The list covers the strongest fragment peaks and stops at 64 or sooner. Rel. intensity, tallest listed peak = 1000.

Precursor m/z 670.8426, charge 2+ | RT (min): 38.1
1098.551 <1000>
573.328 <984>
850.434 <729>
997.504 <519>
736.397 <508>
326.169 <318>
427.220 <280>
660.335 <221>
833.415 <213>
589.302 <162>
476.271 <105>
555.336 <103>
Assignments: no ion series assigned
Proposed peptides: no reliable match
Precursor neutral mass: 1339.671 Da

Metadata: The sample was taken from Arabidopsis thaliana. Cleavage enzyme: trypsin. The mass spectrometer used for acquisition was Q Exactive.